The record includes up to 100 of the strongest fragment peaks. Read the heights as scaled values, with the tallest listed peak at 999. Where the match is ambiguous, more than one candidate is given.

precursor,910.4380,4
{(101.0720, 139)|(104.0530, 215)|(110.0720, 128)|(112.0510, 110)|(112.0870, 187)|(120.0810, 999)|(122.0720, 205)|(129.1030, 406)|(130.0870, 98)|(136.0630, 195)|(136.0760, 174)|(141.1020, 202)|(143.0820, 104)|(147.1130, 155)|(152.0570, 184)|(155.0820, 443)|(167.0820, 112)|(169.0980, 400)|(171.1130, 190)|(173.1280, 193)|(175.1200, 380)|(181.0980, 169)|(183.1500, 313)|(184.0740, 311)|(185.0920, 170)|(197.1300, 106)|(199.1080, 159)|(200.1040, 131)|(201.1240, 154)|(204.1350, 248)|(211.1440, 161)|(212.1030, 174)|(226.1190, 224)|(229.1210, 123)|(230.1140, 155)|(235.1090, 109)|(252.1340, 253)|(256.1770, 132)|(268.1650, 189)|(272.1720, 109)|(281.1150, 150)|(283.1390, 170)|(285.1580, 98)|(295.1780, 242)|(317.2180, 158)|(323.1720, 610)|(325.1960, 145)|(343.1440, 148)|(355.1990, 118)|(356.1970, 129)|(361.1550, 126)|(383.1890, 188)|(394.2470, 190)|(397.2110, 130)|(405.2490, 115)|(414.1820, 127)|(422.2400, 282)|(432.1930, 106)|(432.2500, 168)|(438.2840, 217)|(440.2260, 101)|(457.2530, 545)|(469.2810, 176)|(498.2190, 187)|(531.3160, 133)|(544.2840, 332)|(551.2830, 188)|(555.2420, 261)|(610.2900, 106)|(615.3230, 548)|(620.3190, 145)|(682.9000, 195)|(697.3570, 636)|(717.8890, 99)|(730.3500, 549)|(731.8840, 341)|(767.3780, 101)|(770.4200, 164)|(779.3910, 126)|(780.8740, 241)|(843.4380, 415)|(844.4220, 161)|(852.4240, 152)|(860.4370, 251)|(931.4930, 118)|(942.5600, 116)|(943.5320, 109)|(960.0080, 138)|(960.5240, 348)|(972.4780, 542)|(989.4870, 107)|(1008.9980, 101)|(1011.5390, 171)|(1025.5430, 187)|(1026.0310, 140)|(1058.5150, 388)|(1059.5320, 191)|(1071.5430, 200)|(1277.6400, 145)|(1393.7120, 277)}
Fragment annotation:
175.1200,y1
457.2530,y4
544.2840,y5
615.3230,y6
730.3500,y7
843.4380,y8
972.4780,y9
1071.5430,y10
620.3190,y12 2+
1393.7120,y14
697.3570,y14 2+
256.1770,b2
989.4870,b8
780.8740,b13 2+
440.2260,y4-NH3
120.0810,b2-NH3 2+
325.1960,b3-H3PO4
438.2840,b4-H3PO4
1058.5150,b9-H3PO4
731.8840,b13-H3PO4 2+
1008.9980,b19-H3PO4 2+
226.1190,internal GPA
252.1340,internal PGP
268.1650,internal LPG
283.1390,internal PAN
323.1720,internal PGPA
343.1440,internal GMPG
397.2110,internal PAVE
405.2490,internal PPPL
422.2400,internal PGPAV
498.2190,internal PGIDD
551.2830,internal PGPAVE
555.2420,internal PGIDDG
104.0530,imm(M)
112.0870,imm(R-NH3)
Likeliest peptide: RVS[+79.9663]LPRAES[+79.9663]PPPLPGIDDGMPGPAVELDASPANR
Chance of being right: 90%
Formula: C150H246N44O55P2S | Precursor mass error: +6.3 ppm | Source protein: pH-response regulator protein palI/prr-5 (prr-5, Q7SFN5) | Organism: Neurospora crassa | Observed mass: 3637.723 Da | Order taken from the database: R1-V2, S3-E8, S9-L13, P14-M20, P21-G22, P23-A24, P31-N33

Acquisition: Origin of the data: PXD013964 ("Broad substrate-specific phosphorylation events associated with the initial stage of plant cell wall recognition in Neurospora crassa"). The sample analysed here came from Neurospora crassa. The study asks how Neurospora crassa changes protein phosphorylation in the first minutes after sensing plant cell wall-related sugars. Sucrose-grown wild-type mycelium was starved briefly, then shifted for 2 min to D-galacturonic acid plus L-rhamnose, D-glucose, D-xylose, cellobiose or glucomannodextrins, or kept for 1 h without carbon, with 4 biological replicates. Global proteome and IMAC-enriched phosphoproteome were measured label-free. Conditions of this sample: strain: FGSC 2489; genotype: wild type; medium: Vogel's salts, pre-grown on 2% sucrose; treatment: D-xylose; dose: 2 mM; time: 2 minute; extract: IMAC phosphopeptide enrichment. The protein sample was treated with trypsin for digestion. Source instrument: Q Exactive.